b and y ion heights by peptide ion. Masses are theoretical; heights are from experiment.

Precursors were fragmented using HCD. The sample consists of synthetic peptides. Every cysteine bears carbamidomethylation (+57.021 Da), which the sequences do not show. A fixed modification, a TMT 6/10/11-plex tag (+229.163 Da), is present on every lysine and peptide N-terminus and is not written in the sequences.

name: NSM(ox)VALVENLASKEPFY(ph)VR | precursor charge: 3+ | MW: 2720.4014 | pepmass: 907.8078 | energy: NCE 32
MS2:
175.119: 56 y1,
274.187: 11 y2,
344.213: 25 b1,
431.245: 25 b2,
517.217: 9 y3,
578.281: 11 b3,
624.323: 13 y7^2,
667.839: 35 y8^2,
677.349: 17 b4,
703.358: 29 y9^2,
748.386: 30 b5,
759.900: 20 y10^2,
761.338: 100 y5,
816.921: 34 y11^2,
861.470: 30 b6,
890.381: 14 y6,
916.521: 33 b13^2,
960.539: 11 b7,
981.043: 64 b14^2,
987.519: 10 y14^2,
1023.037: 21 y15^2,
1072.571: 15 y16^2,
1089.581: 13 b8,
1203.624: 11 b9,
1247.639: 13 y7,
1274.152: 10 b18^2,
1334.671: 11 y8,
1405.708: 17 y9
END

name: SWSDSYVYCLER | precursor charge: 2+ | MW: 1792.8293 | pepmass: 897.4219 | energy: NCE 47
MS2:
175.119: 100 y1,
304.162: 15 y2,
317.202: 74 b1,
417.246: 14 y3,
503.282: 19 b2,
577.276: 8 y4,
590.314: 13 b3,
705.341: 97 b4,
740.340: 6 y5,
792.373: 66 b5,
839.408: 4 y6,
955.436: 27 b6,
1054.504: 8 b7,
1089.503: 10 y8
END

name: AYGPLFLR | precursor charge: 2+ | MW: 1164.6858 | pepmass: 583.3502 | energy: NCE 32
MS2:
175.119: 98 y1,
288.203: 8 y2,
301.207: 49 b1,
435.271: 6 y3,
464.271: 25 b2,
521.292: 43 b3,
618.345: 6 b4,
645.408: 10 y5,
702.430: 23 y6,
731.429: 100 b5,
865.493: 46 y7,
878.497: 82 b6,
991.581: 36 b7
END

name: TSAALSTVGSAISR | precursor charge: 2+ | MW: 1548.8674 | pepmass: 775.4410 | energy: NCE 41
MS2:
175.119: 84 y1,
262.151: 18 y2,
331.218: 62 b1,
375.235: 9 y3,
418.250: 43 b2,
446.272: 12 y4,
489.287: 69 b3,
533.304: 6 y5,
560.324: 100 b4,
590.326: 18 y6,
673.408: 53 b5,
689.394: 16 y7,
760.440: 35 b6,
790.442: 13 y8,
861.488: 29 b7,
877.474: 29 y9,
960.556: 8 b8,
990.558: 17 y10,
1017.578: 9 b9,
1061.595: 23 y11,
1104.610: 8 b10,
1132.632: 12 y12,
1175.647: 5 b11,
1219.664: 30 y13
END

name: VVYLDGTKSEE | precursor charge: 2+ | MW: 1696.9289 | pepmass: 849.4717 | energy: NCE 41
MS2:
148.060: 1 y1,
329.239: 100 b1,
428.307: 62 b2,
591.370: 32 b3,
704.454: 8 b4,
721.393: 8 y4,
819.481: 24 b5,
822.441: 5 y5,
876.503: 5 b6,
879.462: 29 y6,
977.551: 4 b7,
994.489: 9 y7,
1107.573: 7 y8,
1270.636: 6 y9,
1369.705: 4 y10
END

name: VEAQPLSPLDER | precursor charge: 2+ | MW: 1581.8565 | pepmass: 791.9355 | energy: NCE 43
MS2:
175.119: 33 y1,
304.162: 100 y2,
329.239: 22 b1,
419.188: 3 y3,
458.281: 40 b2,
529.318: 27 b3,
657.377: 43 b4,
716.357: 4 y6,
754.430: 3 b5,
829.441: 1 y7,
867.514: 5 b6,
926.494: 12 y8,
954.546: 3 b7,
1054.553: 1 y9,
1125.590: 6 y10,
1254.632: 4 y11,
1279.710: 1 b10
END

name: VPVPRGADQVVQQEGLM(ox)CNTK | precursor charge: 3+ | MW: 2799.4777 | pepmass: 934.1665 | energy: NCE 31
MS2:
329.239: 100 b1,
376.276: 25 y1,
477.323: 12 y2,
511.303: 75 b8^2,
525.360: 12 b3,
591.366: 12 y3,
674.401: 12 b11^2,
738.430: 25 b12^2,
751.397: 25 y4,
802.460: 25 b13^2,
866.981: 38 b14^2,
895.492: 25 b15^2,
952.034: 12 b16^2,
1068.538: 25 y7,
1197.581: 12 y8,
1236.630: 50 y20^2
END

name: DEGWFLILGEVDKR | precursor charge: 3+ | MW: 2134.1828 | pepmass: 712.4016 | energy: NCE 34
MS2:
175.119: 7 y1,
266.692: 100 y2^2,
324.206: 2 y3^2,
345.197: 6 b1,
373.740: 10 y4^2,
438.261: 1 y5^2,
466.772: 2 y6^2,
474.240: 4 b2,
523.314: 6 y7^2,
531.261: 3 b3,
532.377: 6 y2,
579.856: 3 y8^2,
636.398: 3 y9^2,
647.404: 2 y3,
709.932: 4 y10^2,
717.341: 9 b4,
746.472: 1 y4,
831.482: 5 y12^2,
864.409: 11 b5,
896.004: 4 y13^2,
932.536: 8 y6,
977.493: 10 b6,
981.043: 4 b13^2,
1045.620: 5 y7,
1090.577: 5 b7,
1158.704: 1 y8,
1203.661: 1 b8
END

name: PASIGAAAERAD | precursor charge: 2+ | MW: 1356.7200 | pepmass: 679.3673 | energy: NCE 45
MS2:
134.045: 11 y1,
205.082: 14 y2,
361.183: 67 y3,
398.260: 63 b2,
485.292: 95 b3,
490.226: 10 y4,
561.263: 13 y5,
577.330: 17 b10^2,
598.376: 28 b4,
632.300: 11 y6,
655.398: 100 b5,
703.337: 10 y7,
726.435: 86 b6,
760.358: 28 y8,
797.472: 54 b7,
868.509: 19 b8,
873.442: 12 y9,
960.474: 20 y10,
997.552: 16 b9,
1031.512: 14 y11
END